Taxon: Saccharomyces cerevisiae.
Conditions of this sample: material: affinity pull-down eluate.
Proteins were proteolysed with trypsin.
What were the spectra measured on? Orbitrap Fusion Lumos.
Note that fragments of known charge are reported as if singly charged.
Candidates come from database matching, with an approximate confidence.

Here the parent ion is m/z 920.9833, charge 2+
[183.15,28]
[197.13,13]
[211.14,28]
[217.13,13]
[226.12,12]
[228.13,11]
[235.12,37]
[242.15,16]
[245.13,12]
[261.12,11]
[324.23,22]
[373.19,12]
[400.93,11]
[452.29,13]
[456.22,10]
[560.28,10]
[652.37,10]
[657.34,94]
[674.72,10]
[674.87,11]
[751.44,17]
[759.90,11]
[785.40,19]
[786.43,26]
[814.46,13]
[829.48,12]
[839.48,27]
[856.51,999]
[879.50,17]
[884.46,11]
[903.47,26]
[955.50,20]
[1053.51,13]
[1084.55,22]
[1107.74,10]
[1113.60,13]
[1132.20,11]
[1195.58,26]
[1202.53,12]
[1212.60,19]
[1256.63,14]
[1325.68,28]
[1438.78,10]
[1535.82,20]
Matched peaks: 560.28 y5, 657.34 y6, 759.90 y14-NH3++, 785.40 y7, 884.46 y8, 955.50 y9, 1084.55 y10, 1195.58 y11-NH3, 1212.60 y11, 1325.68 y12, 1438.78 y13, 1535.82 y14
Ranking:
#1 SAFPLLQEAVQPHIGSF - 99%
Modifications: none
Chemical formula: C86H129N21O24
Error: +0.1 ppm
Explained intensity: 16%
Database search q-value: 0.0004
From protein: DNA-directed RNA polymerase I subunit RPA135 (RPA135, P22138)
Protein positions: 33-49
Neutral mass: 1839.952 Da
Specificity: one end was not made by the enzyme
Order taken from the database: S1-F3, H13-F17